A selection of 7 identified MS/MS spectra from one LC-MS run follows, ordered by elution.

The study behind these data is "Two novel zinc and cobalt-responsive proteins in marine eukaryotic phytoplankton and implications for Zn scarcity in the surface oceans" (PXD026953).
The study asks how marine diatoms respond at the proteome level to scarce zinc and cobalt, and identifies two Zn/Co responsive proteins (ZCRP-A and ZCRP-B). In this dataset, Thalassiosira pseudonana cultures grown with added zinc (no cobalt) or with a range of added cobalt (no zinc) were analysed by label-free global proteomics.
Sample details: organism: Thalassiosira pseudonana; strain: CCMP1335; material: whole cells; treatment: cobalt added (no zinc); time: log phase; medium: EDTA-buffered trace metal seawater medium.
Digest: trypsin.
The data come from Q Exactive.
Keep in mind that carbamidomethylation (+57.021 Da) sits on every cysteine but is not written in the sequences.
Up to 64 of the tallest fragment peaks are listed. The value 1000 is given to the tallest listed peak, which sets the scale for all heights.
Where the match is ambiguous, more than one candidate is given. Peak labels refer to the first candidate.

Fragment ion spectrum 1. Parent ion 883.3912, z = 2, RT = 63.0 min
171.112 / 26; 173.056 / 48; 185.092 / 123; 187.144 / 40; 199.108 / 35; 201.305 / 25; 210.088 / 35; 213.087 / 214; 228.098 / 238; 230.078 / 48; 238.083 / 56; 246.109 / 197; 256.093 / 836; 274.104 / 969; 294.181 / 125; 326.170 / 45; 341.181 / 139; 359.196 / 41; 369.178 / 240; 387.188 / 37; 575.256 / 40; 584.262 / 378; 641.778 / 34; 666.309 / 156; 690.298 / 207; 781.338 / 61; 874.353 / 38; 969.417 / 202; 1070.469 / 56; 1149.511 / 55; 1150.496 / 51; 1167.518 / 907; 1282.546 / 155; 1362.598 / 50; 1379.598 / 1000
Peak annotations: 294.181 = y2 +FK, 666.309 = y5 +NEE, 781.338 = y6 +D, 969.417 = y8 +ST, 1070.469 = y9 +T, 1167.518 = y10 +P, 584.262 = y10 2+, 1282.546 = y11 +D, 641.778 = y11 2+, 1379.598 = y12 +P, 690.298 = y12 2+, 173.056 = b2 +DG, 274.104 = b3 +T, 387.188 = b4 +L, 1149.511 = y10-H2O, 1150.496 = y10-NH3, 575.256 = y10-H2O 2+, 256.093 = b3-H2O, 369.178 = b4-H2O, 246.109 = a3, 171.112 = int PT-CO, 185.092 = int PD-CO, 199.108 = int PT, 213.087 = int PD, 230.078 = int DN, 326.170 = int LPD
Candidates: {"DGTLPDPTSTDNEEFK": "99%"}

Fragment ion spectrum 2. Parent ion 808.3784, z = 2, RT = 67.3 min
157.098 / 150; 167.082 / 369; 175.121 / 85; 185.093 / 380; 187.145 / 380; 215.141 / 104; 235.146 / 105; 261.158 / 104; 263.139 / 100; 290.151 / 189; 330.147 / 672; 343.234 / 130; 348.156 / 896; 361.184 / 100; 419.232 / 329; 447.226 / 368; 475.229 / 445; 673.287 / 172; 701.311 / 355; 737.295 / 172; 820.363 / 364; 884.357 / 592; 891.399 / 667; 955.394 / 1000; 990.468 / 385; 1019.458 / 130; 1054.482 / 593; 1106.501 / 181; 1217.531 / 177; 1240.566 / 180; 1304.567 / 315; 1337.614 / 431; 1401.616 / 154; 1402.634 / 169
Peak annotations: 175.121 = y1 +R, 361.184 = y3 +GE, 475.229 = y4 +N, 737.295 = y6 +M(ox)D, 884.357 = y7 +F, 955.394 = y8 +A, 1054.482 = y9 +V, 1217.531 = y10 +Y, 1304.567 = y11 +S, 1401.616 = y12 +P, 701.311 = y12 2+, 215.141 = b2 +IT, 820.363 = y7-CH4SO, 891.399 = y8-CH4SO, 990.468 = y9-CH4SO, 1240.566 = y11-CH4SO, 1337.614 = y12-CH4SO, 187.145 = a2, 157.098 = int PS-CO, 167.082 = int PS-H2O, 185.093 = int PS, 235.146 = int YV-CO, 263.139 = int YV, 330.147 = int PSY-H2O, 348.156 = int PSY, 447.226 = int PSYV
Candidates: {"ITPSYVAFM(ox)DNGER": "99%"}

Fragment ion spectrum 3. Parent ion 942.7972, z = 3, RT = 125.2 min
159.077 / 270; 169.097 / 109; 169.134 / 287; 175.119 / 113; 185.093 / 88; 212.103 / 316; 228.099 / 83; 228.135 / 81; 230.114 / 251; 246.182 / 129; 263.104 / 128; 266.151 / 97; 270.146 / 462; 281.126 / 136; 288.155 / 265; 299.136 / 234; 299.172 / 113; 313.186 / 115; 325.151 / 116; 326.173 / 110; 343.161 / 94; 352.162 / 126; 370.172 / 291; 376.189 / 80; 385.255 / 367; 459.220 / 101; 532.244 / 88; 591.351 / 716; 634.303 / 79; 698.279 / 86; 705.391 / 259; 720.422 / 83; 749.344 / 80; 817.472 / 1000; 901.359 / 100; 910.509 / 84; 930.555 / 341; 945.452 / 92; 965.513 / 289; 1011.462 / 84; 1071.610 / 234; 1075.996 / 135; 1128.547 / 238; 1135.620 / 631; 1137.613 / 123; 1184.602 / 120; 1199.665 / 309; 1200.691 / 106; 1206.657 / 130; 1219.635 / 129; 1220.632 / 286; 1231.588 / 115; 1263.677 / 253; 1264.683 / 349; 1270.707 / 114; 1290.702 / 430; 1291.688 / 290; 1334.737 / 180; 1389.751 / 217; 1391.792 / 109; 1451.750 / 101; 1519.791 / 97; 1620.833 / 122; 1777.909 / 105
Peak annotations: 175.119 = y1 +R, 385.255 = y3 +PI, 720.422 = y6 +PTH, 817.472 = y7 +P, 930.555 = y8 +L, 1219.635 = y11 +SSD, 1389.751 = y13 +VA, 1777.909 = y17, 1184.602 = y22 2+, 159.077 = b2 +AS, 230.114 = b3 +A, 459.220 = b6 +SAA, 212.103 = b3-H2O, 299.136 = b4-H2O, 370.172 = b5-H2O, 326.173 = int DLP
Candidates: {"ASASAALDAYQSATEVASSDLPPTHPIR": "90%"}

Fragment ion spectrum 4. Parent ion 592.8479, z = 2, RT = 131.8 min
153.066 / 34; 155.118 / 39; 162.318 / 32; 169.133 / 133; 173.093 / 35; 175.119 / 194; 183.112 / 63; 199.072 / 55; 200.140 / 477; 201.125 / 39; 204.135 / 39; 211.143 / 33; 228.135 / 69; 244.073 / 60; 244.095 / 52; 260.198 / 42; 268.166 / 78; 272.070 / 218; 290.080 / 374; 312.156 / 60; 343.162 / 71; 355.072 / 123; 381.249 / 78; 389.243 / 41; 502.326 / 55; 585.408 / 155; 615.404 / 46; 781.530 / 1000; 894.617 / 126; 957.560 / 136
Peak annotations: 260.198 = y2 +LK, 389.243 = y3 +E, 502.326 = y4 +L, 615.404 = y5 +L, 957.560 = y8 +DQV, 228.135 = b2 +NI, 343.162 = b3 +D, 200.140 = a2
Candidates: {"NIDQVLLELK": "99%"}

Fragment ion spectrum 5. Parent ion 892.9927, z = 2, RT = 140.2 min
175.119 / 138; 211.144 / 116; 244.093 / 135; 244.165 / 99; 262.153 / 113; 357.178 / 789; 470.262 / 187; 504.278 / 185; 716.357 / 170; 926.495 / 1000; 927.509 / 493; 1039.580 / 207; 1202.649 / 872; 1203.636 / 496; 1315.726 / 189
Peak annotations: 175.119 = y1 +R, 262.153 = y2 +S, 504.278 = y4 +LE, 716.357 = y6 +PD, 926.495 = y8 +PL, 1039.580 = y9 +I, 1202.649 = y10 +Y, 1315.726 = y11 +I, 357.178 = b3 +LDQ, 470.262 = b4 +L, 211.144 = int IP, 244.093 = int DQ
Candidates: {"LDQLIYIPLPDLESR": "99%"}

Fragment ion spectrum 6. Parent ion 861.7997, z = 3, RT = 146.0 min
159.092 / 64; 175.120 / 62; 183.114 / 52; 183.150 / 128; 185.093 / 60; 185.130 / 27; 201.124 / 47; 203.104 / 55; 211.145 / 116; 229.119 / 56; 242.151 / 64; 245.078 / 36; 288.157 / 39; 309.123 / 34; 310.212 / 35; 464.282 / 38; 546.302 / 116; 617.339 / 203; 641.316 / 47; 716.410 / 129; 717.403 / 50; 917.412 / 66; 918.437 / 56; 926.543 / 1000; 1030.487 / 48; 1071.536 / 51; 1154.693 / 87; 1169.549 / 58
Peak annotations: 175.120 = y1 +R, 546.302 = y5, 617.339 = y6 +A, 716.410 = y7 +V, 926.543 = y9 +PL, 203.104 = b2 +TT, 917.412 = b8, 185.093 = b2-H2O, 641.316 = b6-H2O, 183.114 = int TV-H2O, 183.150 = int PL-CO, 201.124 = int TV, 211.145 = int PL, 229.119 = int VE, 242.151 = int LQ, 245.078 = int ED, 288.157 = int LSS, 310.212 = int VPL
Candidates: {"TTVEDIEELSSLLQVPLVAGTVNR": "90%"}

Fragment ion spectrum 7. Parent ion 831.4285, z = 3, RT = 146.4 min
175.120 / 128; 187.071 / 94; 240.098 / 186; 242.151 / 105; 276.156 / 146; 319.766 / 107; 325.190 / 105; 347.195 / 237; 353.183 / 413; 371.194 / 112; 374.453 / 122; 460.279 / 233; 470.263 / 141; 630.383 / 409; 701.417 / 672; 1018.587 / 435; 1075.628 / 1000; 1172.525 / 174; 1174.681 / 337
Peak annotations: 276.156 = y2 +EK, 347.195 = y3 +A, 460.279 = y4 +L, 630.383 = y6 +GL, 701.417 = y7 +A, 1018.587 = y10 +GFL, 1075.628 = y11 +G, 1174.681 = y12 +V, 371.194 = b3 +EQL, 470.263 = b4 +V, 240.098 = b2-H2O, 353.183 = b3-H2O, 187.071 = int DA, 242.151 = int QL
Candidates: {"EQLVDTNGAGDAFVGGFLAGLLAEK": "90%"}